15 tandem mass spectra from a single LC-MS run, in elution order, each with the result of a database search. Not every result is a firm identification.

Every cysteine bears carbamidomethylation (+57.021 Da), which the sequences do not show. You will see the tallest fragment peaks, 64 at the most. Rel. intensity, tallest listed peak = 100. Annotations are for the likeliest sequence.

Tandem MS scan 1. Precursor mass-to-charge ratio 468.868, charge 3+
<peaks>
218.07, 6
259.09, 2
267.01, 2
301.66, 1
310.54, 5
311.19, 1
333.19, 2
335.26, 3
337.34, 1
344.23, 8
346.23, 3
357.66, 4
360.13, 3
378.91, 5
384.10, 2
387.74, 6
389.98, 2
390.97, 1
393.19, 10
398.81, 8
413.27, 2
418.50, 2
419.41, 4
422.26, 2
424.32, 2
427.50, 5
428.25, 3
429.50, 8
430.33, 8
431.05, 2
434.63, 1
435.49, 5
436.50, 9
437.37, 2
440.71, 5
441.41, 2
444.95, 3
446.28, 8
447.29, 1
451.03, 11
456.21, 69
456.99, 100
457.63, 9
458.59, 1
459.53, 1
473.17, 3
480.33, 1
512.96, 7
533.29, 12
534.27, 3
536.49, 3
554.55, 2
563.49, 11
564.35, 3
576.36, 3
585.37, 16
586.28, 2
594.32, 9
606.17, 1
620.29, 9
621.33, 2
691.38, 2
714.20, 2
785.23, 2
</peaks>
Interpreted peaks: y_2 = 218.07 | y_3 = 333.19 | y_4 = 446.28 | y_5 = 533.29 | y_6 = 620.29 | y_7^2 = 346.23 | b_6^2 = 357.66 | b_7 = 785.23 | b_7^2 = 393.19 | b_11^2 = 594.32 | b_7-H3PO4^2 = 344.23 | b_8-H3PO4^2 = 387.74 | b_11-H2O^2 = 585.37 | y_4+i = 447.29 | y_5+i = 534.27 | y_6+i = 621.33
Call: S[Phospho]KSESDASSLDAK (possible, 55%); else SKS[Phospho]ESDASSLDAK (possible, 40%); else SKSES[Phospho]DASSLDAK (unlikely, 5%)
The fragments leave the site open.

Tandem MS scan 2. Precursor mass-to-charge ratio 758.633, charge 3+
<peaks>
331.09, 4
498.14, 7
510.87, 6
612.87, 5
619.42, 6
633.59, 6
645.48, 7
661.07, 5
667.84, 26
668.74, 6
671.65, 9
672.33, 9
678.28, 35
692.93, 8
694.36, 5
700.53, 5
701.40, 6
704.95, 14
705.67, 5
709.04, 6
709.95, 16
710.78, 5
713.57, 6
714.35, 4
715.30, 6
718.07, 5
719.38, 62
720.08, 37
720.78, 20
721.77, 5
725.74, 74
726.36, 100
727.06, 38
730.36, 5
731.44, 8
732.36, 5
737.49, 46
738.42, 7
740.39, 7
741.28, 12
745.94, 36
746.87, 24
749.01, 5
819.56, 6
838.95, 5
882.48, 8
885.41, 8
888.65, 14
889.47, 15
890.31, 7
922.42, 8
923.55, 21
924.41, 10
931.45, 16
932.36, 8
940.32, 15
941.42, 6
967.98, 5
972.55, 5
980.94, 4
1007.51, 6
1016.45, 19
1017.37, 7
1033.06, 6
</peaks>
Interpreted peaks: y_3 = 331.09 | y_4 = 498.14 | y_11^2 = 667.84 | y_16^2 = 931.45 | y_17^2 = 980.94 | y_18^2 = 1016.45 | y_18^3 = 678.28 | b_9 = 940.32 | b_11^2 = 612.87 | b_12^2 = 692.93 | b_19^3 = 709.95 | y_13-H3PO4^2 = 720.08 | y_15-H3PO4^2 = 838.95 | y_16-H3PO4^2 = 882.48 | b_17-H3PO4^2 = 923.55 | precursor-H3PO4^3 = 726.36 | b_9+i = 941.42
Call: LEAVSHTSDM[Oxidation]HCGYGDS[Phospho]PSK (probable, 85%); else LEAVSHTSDM[Oxidation]HCGYGDSPS[Phospho]K (unlikely, 10%)
The fragments leave the site open.
Formula: C89H137N26O38PS2; Intensity explained: 36%; Bond coverage: 9 of 19; Residues whose order the peaks leave open: L1-E2, S5-D9, M10-H11, G13-D16, P18-S19

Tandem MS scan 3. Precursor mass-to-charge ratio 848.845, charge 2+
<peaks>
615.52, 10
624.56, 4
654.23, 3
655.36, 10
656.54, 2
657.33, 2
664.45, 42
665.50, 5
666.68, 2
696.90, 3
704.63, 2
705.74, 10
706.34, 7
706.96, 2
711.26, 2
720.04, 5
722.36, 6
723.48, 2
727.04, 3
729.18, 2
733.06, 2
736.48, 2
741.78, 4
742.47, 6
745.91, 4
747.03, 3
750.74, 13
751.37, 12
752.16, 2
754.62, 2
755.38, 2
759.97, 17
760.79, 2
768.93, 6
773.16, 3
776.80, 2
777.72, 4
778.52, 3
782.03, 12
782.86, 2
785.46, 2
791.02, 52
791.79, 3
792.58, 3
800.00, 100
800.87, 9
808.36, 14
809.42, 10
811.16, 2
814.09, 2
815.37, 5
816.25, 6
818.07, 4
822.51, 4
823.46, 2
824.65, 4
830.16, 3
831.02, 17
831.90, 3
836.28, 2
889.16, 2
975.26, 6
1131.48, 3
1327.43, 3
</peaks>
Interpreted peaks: y_6 = 654.23 | y_7 = 711.26 | y_8 = 808.36 | y_9 = 975.26 | y_10 = 1131.48 | y_12 = 1327.43 | y_12^2 = 664.45 | b_6 = 722.36 | y_12-H2O^2 = 655.36 | y_13-H3PO4^2 = 705.74 | y_12-H3PO4^2 or y_11^2 = 615.52 | precursor-H3PO4^2 = 800.00 | b_6+i = 723.48
Call: TST[Phospho]PVRS[Phospho]PGGSTMMK (probable, 85%); else T[Phospho]STPVRS[Phospho]PGGSTMMK (unlikely, 5%)
The fragments leave the site open.
Formula: C62H111N19O28P2S2; Intensity explained: 44%; Bond coverage: 6 of 14; Residues whose order the peaks leave open: T1-T3, P4-V5, G10-K15

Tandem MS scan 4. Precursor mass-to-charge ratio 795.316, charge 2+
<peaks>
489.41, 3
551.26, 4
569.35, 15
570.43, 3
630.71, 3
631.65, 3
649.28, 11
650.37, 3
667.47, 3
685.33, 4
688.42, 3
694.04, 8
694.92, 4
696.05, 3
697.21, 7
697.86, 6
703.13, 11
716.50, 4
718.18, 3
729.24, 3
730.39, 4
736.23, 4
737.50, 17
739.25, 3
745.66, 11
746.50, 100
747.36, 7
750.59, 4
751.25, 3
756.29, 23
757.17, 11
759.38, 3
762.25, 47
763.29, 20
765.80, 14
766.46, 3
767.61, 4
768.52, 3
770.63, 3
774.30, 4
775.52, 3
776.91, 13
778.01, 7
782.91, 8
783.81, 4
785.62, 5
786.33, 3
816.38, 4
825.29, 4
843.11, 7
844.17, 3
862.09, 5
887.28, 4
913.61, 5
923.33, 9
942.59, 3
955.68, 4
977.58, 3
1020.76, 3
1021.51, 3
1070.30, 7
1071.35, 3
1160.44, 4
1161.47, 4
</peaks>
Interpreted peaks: y_5 = 649.28 | y_6 = 816.38 | y_7 = 887.28 | y_10 = 1160.44 | b_8 = 703.13 | b_9 = 774.30 | y_5-H3PO4 = 551.26 | b_8-H2O = 685.33 | b_9-H2O = 756.29 | b_10-H2O = 923.33 | precursor-H3PO4^2 = 746.50 | y_5+i = 650.37 | b_9-H2O+i = 757.17
Call: ASAAEGSEAS[Phospho]PPS[Phospho]LR (probable, 90%)
Formula: C58H98N18O30P2; Intensity explained: 38%; Bond coverage: 4 of 14; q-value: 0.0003; Residues whose order the peaks leave open: A1-E5, G6-E8, P11-R15

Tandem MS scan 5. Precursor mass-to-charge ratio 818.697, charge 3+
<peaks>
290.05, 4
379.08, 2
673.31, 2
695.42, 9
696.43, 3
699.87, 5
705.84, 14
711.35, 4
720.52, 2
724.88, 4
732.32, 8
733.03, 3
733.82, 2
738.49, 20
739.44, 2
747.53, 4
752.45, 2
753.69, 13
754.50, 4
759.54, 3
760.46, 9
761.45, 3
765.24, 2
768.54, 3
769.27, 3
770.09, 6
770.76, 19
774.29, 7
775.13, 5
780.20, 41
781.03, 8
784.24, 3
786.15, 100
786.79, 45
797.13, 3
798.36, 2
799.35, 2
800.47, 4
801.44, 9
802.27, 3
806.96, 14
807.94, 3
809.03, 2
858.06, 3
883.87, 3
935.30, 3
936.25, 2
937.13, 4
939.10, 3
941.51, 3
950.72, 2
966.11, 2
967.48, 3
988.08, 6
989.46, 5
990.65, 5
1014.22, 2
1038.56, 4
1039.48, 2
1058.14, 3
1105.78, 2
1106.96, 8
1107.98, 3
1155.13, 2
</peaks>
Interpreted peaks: y_8 = 967.48 | y_13^2 = 760.46 | y_18^2 = 988.08 | y_19^2 = 1038.56 | y_20^2 = 1106.96 | y_20^3 = 738.49 | b_3 = 379.08 | b_9 = 935.30 | y_13-H3PO4^2 = 711.35 | y_18-H3PO4^2 = 939.10 | y_19-H3PO4^2 = 989.46 | y_20-H3PO4^2 = 1058.14 | y_20-H3PO4^3 = 705.84 | b_14-H3PO4^2 = 695.42 | b_17-H3PO4^2 = 883.87 | b_18-H3PO4^2 = 941.51 | b_21-H3PO4^2 = 1105.78 | precursor-H3PO4^3 = 786.15 | b_9+i = 936.25
Call: LQHTGPADDGATRS[Phospho]PS[Phospho]IDSIQK (likely, 75%); else LQHTGPADDGAT[Phospho]RSPS[Phospho]IDSIQK (unlikely, 10%); else LQHTGPADDGAT[Phospho]RS[Phospho]PSIDSIQK (unlikely, 5%)
The fragments leave the site open.

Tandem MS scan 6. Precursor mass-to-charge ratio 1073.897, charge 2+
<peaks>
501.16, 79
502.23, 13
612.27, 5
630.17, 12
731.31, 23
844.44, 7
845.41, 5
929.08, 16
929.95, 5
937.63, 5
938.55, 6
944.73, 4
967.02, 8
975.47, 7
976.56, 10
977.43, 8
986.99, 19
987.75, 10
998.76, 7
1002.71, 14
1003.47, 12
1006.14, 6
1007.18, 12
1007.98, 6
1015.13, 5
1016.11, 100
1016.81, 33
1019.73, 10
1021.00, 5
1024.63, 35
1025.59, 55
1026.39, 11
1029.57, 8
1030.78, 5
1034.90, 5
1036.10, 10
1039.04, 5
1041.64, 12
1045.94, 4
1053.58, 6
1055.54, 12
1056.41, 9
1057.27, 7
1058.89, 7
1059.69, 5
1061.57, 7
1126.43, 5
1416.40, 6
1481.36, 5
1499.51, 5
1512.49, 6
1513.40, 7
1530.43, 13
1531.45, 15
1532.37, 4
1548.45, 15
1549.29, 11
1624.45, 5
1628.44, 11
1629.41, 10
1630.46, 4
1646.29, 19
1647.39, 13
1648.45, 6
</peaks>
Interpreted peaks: y_4 = 501.16 | y_5 = 630.17 | y_6 = 731.31 | y_7 = 844.44 | y_9 = 1126.43 | y_12 = 1481.36 | y_16^2 = 986.99 | b_12 = 1416.40 | b_14 = 1646.29 | y_5-H2O = 612.27 | y_13-NH3 = 1624.45 | b_13-H2O = 1499.51 | b_14-H3PO4 = 1548.45 | b_14-H2O = 1628.44 | precursor-H3PO4^2 = 1024.63 | y_4+i = 502.23 | y_7+i = 845.41 | b_14-H3PO4+i = 1549.29 | b_14-H2O+i = 1629.41 | b_14+i = 1647.39
Call: SSPAYCT[Phospho]SSS[Phospho]DITEPEQK (unlikely, 30%); else SSPAYCTS[Phospho]SS[Phospho]DITEPEQK (unlikely, 25%); else SSPAYCTSS[Phospho]S[Phospho]DITEPEQK (unlikely, 10%); else SSPAYCTS[Phospho]S[Phospho]SDITEPEQK (unlikely, 10%)
The fragments leave the site open.

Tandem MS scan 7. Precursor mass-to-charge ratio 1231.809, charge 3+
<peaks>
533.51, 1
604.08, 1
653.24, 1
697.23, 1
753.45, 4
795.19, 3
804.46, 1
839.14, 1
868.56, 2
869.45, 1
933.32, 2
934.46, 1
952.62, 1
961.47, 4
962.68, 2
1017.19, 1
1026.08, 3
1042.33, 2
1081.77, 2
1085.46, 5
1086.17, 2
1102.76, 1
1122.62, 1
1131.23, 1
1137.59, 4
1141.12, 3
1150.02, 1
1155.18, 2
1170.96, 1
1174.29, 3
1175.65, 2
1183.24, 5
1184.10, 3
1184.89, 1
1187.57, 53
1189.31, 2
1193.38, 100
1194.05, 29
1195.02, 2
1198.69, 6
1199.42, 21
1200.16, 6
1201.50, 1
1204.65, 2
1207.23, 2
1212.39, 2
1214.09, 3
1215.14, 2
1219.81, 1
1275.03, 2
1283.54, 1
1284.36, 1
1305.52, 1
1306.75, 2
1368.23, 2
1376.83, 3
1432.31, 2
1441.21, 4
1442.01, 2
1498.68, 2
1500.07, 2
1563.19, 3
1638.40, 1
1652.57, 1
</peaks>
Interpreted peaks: y_14^2 = 753.45 | y_18^2 = 961.47 | y_19^2 = 1026.08 | y_25^2 = 1376.83 | y_26^2 = 1441.21 | y_27^2 = 1498.68 | y_28^3 = 1042.33 | b_7-H2O = 795.19 | b_22-H3PO4^2 = 1174.29 | precursor-H3PO4^3 = 1199.42
Call: EGS[Phospho]SEKDEGEQEEEEGETEAEGEGEEAEAKEEK (possible, 50%); else EGSS[Phospho]EKDEGEQEEEEGETEAEGEGEEAEAKEEK (possible, 45%)
The fragments leave the site open.

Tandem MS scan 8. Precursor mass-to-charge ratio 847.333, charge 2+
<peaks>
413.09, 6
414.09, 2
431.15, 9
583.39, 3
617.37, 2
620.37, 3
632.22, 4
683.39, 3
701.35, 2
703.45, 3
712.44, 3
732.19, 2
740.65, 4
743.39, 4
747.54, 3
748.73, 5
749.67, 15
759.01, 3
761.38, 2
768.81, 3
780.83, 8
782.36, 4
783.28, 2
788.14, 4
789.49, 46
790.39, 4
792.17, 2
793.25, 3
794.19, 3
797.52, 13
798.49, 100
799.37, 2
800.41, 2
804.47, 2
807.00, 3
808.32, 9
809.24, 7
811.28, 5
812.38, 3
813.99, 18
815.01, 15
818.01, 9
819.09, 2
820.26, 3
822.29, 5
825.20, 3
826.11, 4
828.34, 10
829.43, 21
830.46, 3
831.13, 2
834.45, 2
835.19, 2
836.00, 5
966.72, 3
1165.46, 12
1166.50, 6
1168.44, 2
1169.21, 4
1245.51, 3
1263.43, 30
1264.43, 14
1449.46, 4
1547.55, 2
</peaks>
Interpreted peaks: y_5 = 617.37 | y_11 = 1263.43 | y_11^2 = 632.22 | y_13^2 = 761.38 | b_4 = 431.15 | b_14 = 1547.55 | y_7-H3PO4 = 743.39 | y_11-H3PO4 = 1165.46 | y_11-H2O = 1245.51 | b_4-H2O = 413.09 | b_8-H2O = 835.19 | b_14-H3PO4 = 1449.46 | precursor-H3PO4^2 = 798.49 | y_11+i = 1264.43
Call: ATEEPS[Phospho]GTGS[Phospho]DELIK (likely, 80%); else ATEEPSGT[Phospho]GS[Phospho]DELIK (unlikely, 10%); else ATEEPS[Phospho]GT[Phospho]GSDELIK (unlikely, 10%)
The fragments leave the site open.

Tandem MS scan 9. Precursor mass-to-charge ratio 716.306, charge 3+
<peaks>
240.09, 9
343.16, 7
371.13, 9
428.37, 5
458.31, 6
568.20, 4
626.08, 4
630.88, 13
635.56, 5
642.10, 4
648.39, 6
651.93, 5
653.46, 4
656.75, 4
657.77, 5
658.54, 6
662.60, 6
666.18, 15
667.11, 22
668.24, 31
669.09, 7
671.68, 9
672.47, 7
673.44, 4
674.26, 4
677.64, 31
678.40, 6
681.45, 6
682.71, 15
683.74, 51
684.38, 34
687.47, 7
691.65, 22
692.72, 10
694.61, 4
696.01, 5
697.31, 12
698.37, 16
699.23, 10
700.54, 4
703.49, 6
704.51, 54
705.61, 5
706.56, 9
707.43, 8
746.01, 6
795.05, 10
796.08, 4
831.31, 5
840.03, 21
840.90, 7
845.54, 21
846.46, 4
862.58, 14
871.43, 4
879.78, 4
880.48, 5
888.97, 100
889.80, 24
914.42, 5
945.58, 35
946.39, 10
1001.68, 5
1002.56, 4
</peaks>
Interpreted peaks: y_12^2 = 697.31 | y_14^2 = 845.54 | y_15^2 = 888.97 | y_16^2 = 945.58 | y_16^3 = 630.88 | y_17^3 = 668.24 | b_4 = 371.13 | b_5 = 458.31 | y_12-H3PO4^2 = 648.39 | y_15-H3PO4^2 = 840.03 | b_3-H2O = 240.09 | b_10-H3PO4 = 914.42 | precursor-H3PO4^3 = 683.74
Call: GSLIST[Phospho]DSGNS[Phospho]LPDRNPEK (likely, 70%); else GSLISTDS[Phospho]GNS[Phospho]LPDRNPEK (unlikely, 20%)
The fragments leave the site open.

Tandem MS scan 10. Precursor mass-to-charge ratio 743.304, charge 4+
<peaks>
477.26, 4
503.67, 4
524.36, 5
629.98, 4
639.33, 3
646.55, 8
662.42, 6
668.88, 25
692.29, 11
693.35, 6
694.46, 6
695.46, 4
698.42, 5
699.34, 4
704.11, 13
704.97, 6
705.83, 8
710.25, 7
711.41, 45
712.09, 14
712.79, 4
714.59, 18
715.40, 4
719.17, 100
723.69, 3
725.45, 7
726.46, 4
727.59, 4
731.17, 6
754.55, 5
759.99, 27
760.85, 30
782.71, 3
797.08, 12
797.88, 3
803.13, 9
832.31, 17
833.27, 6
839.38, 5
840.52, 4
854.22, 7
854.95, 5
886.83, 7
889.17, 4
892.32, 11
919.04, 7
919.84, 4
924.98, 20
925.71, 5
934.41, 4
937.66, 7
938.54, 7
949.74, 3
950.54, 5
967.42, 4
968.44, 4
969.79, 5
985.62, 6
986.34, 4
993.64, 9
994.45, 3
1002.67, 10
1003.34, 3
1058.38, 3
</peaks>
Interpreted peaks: y_13^2 = 704.11 | y_15^2 = 797.08 | y_18^2 = 1002.67 | y_18^3 = 668.88 | y_19^3 = 711.41 | y_21^3 = 803.13 | y_22^3 = 832.31 | y_24^3 = 924.98 | b_4 = 477.26 | b_6 = 692.29 | b_7 = 839.38 | b_8 = 967.42 | y_18-H2O^2 = 993.64 | y_24-H3PO4^3 = 892.32 | precursor-H3PO4^4 = 719.17 | b_6+i = 693.35
Call: VVDYSQFQES[Phospho]DDADEDYGRDSGPPAK (probable, 95%)
Formula: C122H177N32O53P; Intensity explained: 50%; Bond coverage: 8 of 25; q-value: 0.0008; Residues whose order the peaks leave open: D3-Y4, E9-D11, D12-A13, D14-K26

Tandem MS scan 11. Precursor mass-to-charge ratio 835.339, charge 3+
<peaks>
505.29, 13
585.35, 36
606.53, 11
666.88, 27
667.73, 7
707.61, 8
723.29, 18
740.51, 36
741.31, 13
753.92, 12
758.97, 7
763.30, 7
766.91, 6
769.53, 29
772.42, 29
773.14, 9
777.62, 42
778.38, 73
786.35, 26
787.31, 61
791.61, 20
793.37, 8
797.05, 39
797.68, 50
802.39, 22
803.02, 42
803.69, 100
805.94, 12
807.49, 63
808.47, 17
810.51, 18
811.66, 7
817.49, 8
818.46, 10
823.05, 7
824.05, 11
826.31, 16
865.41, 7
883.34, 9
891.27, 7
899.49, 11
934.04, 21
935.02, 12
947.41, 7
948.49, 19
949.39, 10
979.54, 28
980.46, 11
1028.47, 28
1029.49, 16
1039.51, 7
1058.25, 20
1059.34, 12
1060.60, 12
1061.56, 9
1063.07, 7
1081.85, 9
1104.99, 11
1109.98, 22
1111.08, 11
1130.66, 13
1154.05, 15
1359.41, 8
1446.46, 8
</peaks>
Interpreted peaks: y_6 = 797.68 | y_8^2 = 505.29 | y_9^2 = 585.35 | y_10^2 = 666.88 | y_11^2 = 723.29 | y_12^2 = 758.97 | y_13^2 = 807.49 | y_15^2 = 948.49 | y_16^2 = 1028.47 | y_17^2 = 1109.98 | y_17^3 = 740.51 | y_18^3 = 778.38 | b_7 = 891.27 | b_13^2 = 797.05 | b_18^3 = 753.92 | b_19^3 = 777.62 | y_15-H3PO4^2 = 899.49 | y_16-H3PO4^2 = 979.54 | b_7-H3PO4 = 793.37 | precursor-H3PO4^3 = 803.02
Call: GDIYCS[Phospho]DPALYCPDEREHAR (confident, 99%)
Formula: C101H151N30O39PS2; Intensity explained: 46%; Bond coverage: 14 of 19; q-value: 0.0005; Residues whose order the peaks leave open: G1-D2, S6-D7, E15-H18

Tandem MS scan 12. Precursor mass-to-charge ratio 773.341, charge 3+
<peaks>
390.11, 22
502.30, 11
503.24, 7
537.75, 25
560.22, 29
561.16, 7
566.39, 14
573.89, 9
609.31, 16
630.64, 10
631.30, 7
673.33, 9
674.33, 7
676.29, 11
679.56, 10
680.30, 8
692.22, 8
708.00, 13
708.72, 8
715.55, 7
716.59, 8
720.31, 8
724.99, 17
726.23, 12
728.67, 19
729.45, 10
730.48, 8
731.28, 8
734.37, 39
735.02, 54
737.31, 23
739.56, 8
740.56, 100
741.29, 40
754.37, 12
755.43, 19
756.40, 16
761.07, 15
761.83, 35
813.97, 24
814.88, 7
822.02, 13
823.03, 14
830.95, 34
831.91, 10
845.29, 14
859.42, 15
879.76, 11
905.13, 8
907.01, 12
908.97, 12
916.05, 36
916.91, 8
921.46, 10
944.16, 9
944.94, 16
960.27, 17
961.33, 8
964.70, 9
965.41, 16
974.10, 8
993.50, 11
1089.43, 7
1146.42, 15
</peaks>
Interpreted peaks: y_4 = 390.11 | y_6 = 560.22 | y_9 = 845.29 | y_10 = 960.27 | y_11 = 1089.43 | y_12 = 1146.42 | y_12^2 = 573.89 | y_13^2 = 609.31 | b_15^2 = 679.56 | b_16^2 = 737.31 | b_19^2 = 879.76 | b_21^2 = 964.70 | b_22^2 = 993.50 | b_12-H3PO4^2 = 502.30 | b_13-H3PO4^2 = 537.75 | b_14-H3PO4^2 = 566.39 | b_15-H3PO4^2 = 630.64 | b_19-H3PO4^2 = 830.95 | y_7 or y_15^2 = 673.33 | b_20-H3PO4^2 or b_8 = 859.42 | b_21-H3PO4^2 or b_9 = 916.05 | precursor-H3PO4^3 = 740.56 | y_6+i = 561.16 | y_10+i = 961.33
Call: ST[Phospho]PHLDGAGGGAAGEDGDLGLGSAR (likely, 65%); else S[Phospho]TPHLDGAGGGAAGEDGDLGLGSAR (unlikely, 35%)
The fragments leave the site open.

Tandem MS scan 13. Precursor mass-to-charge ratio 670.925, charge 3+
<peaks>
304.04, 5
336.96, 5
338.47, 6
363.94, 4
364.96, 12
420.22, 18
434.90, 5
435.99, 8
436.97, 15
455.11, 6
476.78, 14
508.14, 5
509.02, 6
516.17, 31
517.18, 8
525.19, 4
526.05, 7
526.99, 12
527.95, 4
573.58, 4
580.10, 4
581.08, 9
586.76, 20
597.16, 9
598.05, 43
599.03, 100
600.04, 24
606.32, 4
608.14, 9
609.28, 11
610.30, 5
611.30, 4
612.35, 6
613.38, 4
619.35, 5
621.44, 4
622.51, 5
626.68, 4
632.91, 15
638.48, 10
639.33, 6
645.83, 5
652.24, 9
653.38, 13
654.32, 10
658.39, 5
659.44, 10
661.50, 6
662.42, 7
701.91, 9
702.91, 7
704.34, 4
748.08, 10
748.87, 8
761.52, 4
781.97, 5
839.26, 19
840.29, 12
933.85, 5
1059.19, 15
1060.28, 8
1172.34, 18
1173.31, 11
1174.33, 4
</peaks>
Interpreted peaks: y_2 = 304.04 | y_4 = 516.17 | y_6 = 839.26 | y_6^2 = 420.22 | y_7^2 = 476.78 | y_11^2 = 701.91 | y_12^2 = 781.97 | b_9 = 1059.19 | b_10 = 1172.34 | b_10^2 = 586.76 | b_11-H3PO4^2 = 619.35 | b_11-H2O^2 = 659.44 | b_5 or y_10-H2O^2 = 609.28 | precursor-H3PO4^3 = 638.48 | y_4+i = 517.18 | y_6+i = 840.29 | b_9+i = 1060.28 | b_10+i = 1173.31
Call: GDIYCS[Phospho]DPALYCPDER (probable, 90%)
Formula: C81H120N21O33PS2; Intensity explained: 33%; Bond coverage: 6 of 15; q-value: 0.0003; Residues whose order the peaks leave open: G1-Y4, S6-A9, Y11-C12, P13-D14, E15-R16

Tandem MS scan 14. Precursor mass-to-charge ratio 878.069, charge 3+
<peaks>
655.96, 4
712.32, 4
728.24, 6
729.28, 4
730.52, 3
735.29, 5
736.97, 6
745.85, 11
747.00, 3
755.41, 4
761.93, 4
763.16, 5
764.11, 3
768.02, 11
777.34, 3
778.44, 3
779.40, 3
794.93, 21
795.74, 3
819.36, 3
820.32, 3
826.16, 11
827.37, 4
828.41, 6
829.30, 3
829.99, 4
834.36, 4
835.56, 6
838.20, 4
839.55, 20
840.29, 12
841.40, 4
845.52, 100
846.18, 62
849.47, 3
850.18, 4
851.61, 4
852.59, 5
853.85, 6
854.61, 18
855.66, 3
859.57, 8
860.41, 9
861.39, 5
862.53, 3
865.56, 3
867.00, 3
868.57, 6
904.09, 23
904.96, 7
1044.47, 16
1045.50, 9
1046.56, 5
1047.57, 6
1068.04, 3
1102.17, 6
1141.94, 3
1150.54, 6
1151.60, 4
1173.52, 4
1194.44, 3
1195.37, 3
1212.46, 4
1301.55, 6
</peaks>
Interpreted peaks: y_6 = 777.34 | y_9 = 1044.47 | y_10 = 1173.52 | y_16^2 = 904.09 | b_14^2 = 794.93 | b_7-H3PO4 = 728.24 | b_14-H3PO4^2 = 745.85 | b_7 or y_22^3 = 826.16 | precursor-H3PO4^3 = 845.52 | y_9+i = 1045.50
Call: RQSS[Phospho]TADAPEAQHEPGITITEWK (possible, 50%); else RQS[Phospho]STADAPEAQHEPGITITEWK (possible, 40%); else RQSST[Phospho]ADAPEAQHEPGITITEWK (unlikely, 10%)
The fragments leave the site open.

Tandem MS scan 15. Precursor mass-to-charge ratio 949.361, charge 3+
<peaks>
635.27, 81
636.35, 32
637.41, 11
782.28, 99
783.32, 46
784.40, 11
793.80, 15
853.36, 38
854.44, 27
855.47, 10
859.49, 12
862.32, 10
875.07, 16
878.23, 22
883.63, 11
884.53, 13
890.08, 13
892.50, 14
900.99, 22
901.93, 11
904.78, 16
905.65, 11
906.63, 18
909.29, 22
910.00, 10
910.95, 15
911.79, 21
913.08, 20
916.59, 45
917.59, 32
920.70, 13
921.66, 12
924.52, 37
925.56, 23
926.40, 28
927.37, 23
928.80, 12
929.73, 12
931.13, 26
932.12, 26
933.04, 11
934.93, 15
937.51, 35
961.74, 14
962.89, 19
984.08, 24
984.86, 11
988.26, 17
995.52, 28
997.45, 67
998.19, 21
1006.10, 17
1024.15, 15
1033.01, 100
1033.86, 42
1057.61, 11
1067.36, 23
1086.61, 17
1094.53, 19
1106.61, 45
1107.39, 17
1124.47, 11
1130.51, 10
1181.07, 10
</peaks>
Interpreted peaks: y_5 = 635.27 | y_6 = 782.28 | y_7 = 853.36 | y_8 = 924.52 | y_9 = 995.52 | y_10 = 1124.47 | b_16^2 = 926.40 | b_17^2 = 961.74 | b_18^2 = 997.45 | b_19^2 = 1033.01 | b_20^2 = 1106.61 | b_20-H3PO4^2 = 1057.61 | b_9-H2O or b_18-H2O^2 = 988.26 | precursor-H3PO4^3 = 916.59 | y_5+i = 636.35 | y_6+i = 783.32 | y_7+i = 854.44 | y_8+i = 925.56
Call: AQNS[Phospho]TDS[Phospho]AAEEEEEAEAAAFPEAYR (possible, 45%); else AQNS[Phospho]T[Phospho]DSAAEEEEEAEAAAFPEAYR (unlikely, 20%); else AQNST[Phospho]DS[Phospho]AAEEEEEAEAAAFPEAYR (unlikely, 20%)
The fragments leave the site open.

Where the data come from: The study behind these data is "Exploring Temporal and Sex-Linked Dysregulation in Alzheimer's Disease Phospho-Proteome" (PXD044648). Sample from Mus musculus. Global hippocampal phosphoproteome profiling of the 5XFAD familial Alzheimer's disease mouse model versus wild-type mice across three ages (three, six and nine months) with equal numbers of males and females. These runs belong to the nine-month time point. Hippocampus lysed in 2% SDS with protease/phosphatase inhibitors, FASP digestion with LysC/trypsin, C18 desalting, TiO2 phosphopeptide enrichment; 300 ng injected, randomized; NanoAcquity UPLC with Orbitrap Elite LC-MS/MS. Sample details: material: hippocampus; time: 9 months of age; extract: TiO2-enriched phosphopeptides. Peptides were generated by digestion with trypsin. Fragment spectra were generated by CID and measured on LTQ Orbitrap Elite. Fragments were measured at unit resolution, so match them within 0.5 m/z.